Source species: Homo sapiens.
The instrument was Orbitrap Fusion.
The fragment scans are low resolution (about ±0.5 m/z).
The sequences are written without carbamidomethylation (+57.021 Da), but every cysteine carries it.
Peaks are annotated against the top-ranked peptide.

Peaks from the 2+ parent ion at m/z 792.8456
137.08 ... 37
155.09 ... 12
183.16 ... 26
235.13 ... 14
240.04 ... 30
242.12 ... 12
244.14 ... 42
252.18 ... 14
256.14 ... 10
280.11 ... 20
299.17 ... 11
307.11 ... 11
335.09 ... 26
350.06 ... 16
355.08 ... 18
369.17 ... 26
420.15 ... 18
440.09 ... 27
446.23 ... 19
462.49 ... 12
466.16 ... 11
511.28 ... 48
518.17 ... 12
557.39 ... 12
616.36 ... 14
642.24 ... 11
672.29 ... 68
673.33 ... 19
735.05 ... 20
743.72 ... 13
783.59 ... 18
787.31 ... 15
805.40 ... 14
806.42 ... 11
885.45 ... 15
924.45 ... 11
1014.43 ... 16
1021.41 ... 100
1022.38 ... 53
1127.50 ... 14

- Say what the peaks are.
  y1-H2O (137.08); y1 (155.09); y2 (242.12); b3-H3PO4 (256.14); y3 (299.17); y4 (446.23); b5-H3PO4 (466.16); y9 2+ (511.28); y11 2+ (616.36); y6 (672.29); y6 isotope (673.33); p-H3PO4 2+ (743.72); y7 (787.31); y8 (924.45); y9 (1021.41); y9 isotope (1022.38)

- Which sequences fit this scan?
  EGS[Phospho]PIPHDPEFGSK[Label:13C(6)15N(2)], 99%

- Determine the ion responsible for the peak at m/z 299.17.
  For m/z 299.17, the assignment is y3: the last 3 residues (GSK), charge 1+.

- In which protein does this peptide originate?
  Forkhead box protein K1 (FOXK1, P85037), residues 443 to 456.